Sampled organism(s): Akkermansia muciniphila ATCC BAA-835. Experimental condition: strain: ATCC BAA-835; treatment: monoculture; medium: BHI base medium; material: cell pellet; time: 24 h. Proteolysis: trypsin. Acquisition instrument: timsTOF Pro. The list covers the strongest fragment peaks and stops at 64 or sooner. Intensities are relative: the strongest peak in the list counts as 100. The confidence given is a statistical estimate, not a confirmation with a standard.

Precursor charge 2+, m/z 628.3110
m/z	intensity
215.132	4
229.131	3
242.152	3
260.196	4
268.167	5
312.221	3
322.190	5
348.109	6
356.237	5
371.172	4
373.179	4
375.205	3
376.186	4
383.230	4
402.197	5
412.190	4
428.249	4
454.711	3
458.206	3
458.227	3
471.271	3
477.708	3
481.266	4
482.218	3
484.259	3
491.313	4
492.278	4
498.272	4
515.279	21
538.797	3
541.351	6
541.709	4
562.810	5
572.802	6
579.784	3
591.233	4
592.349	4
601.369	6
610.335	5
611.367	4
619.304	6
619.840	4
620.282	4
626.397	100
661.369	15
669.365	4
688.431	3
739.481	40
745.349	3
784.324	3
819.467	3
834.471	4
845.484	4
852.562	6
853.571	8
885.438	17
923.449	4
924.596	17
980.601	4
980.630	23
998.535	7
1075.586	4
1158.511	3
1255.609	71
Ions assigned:
  322.190 y2 +FR
  669.365 y5 +FSL
  885.438 y7 +SE
  998.535 y8 +I
  579.784 y9^2+ +C(+57.02)
  371.172 b3 +PC(+57.02)I
  458.206 b4 +S
  619.304 prec-H2O^2+
  1255.609 prec
Best match: PC(+57.02)ISEFSLFR (0.70)